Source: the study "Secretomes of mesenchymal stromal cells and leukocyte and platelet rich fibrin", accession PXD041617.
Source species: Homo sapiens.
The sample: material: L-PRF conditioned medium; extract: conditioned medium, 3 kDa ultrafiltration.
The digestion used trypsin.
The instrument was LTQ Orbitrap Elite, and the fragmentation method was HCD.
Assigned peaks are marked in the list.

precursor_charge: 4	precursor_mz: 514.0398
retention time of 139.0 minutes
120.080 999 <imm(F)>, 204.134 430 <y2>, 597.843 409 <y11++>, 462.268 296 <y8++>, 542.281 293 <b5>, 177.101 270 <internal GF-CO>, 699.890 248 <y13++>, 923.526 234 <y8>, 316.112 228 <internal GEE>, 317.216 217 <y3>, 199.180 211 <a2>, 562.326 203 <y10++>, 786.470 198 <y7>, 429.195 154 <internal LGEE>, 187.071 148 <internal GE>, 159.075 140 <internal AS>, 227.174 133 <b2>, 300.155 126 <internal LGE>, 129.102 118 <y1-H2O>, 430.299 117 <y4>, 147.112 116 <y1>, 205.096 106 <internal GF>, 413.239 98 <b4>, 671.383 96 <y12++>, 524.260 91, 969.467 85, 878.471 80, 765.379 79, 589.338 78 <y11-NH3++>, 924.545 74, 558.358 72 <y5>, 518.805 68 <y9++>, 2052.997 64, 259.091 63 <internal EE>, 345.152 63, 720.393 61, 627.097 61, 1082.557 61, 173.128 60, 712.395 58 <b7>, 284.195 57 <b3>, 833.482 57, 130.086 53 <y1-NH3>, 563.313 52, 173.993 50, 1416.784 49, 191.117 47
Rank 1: ILGEELGFASLHDLQLLGK
Match confidence: 0.99
Modified residues: none
Chemical formula: C94H153N23O28
Calculated mass: 2052.1255 Da
Precursor mass error: +2.2 ppm
Bonds covered: 16 of 18
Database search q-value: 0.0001
Protein match: Apolipoprotein B-100 (APOB, P04114)
Taxon: Homo sapiens
Observed mass: 2052.130 Da